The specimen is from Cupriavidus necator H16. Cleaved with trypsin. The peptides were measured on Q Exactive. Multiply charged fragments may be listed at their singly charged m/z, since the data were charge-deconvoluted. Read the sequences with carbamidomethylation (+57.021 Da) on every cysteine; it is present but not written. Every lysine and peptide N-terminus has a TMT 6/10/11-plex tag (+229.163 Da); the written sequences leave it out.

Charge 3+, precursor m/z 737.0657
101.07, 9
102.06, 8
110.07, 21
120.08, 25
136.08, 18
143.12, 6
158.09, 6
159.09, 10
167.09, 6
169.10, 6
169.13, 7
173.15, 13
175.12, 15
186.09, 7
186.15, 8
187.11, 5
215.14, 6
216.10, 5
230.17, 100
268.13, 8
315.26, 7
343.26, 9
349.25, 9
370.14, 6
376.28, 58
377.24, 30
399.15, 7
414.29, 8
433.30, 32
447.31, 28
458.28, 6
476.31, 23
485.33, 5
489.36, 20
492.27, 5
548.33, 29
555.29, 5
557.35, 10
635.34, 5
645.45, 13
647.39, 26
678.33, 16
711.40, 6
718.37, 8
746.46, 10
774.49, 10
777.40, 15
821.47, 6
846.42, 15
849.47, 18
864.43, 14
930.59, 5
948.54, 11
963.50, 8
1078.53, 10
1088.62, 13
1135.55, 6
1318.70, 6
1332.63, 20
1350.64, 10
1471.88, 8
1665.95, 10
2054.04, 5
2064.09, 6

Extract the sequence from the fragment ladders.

Precursor m/z 737.0657 at 3+ works out to 2208.175 Da neutral mass.

y series, C-terminal residue first, counted from water plus a proton (19.018):
y1 376.28: +357.26 = K(+229.16)
y2 433.30: +57.02 = G
y3 548.33: +115.03 = maybe D
y4 647.39: +99.06 = V
y5 746.46: +99.07 = V
MH+ minus the last y ion: 1462.72 = a gap, left open

b fragments, read from the N-terminus, starting with one proton (1.007):
b1 377.24: +376.23 = F with the terminal +229.16
b2 492.27: +115.03 = D
b ion 678.33: +186.06 = a gap that fits W, or A + D, or E + G (order open)
b ion 777.40: +99.07 = V
b ion 864.43: +87.03 = S
b ion 963.50: +99.07 = V
b ion 1078.53: +115.03 = D
b ion 1135.55: +57.02 = G
b ion 1350.64: +215.09 = a gap that fits N + T, or Q + S (order open)

Given the precursor mass, the b ion at 1350.64 and the y ion at 746.46 break bonds that are 113.09 apart: L/I

Partial sequence: FD<186.06>VSVDG<215.09>LVV<115.03>GK. Any L could be I.

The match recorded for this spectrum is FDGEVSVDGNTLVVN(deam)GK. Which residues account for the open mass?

GE weighs 186.064, for the gap of 186.06.
NT weighs 215.091, for the gap of 215.09.
N(deam) weighs 115.027, for the gap of 115.03.
Its calculated mass is 2208.168 Da, and the precursor gives 2208.175.

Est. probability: 99%
Explained peaks: 376.28 y1; 433.30 y2; 548.33 y3; 647.39 y4; 746.46 y5; 377.24 b1; 492.27 b2; 678.33 b4; 777.40 b5; 864.43 b6; 963.50 b7; 1078.53 b8; 1135.55 b9; 1350.64 b11; 846.42 b6-H2O; 1332.63 b11-H2O; 349.25 a1; 102.06 imm. E; 120.08 imm. F; 230.17 tag ion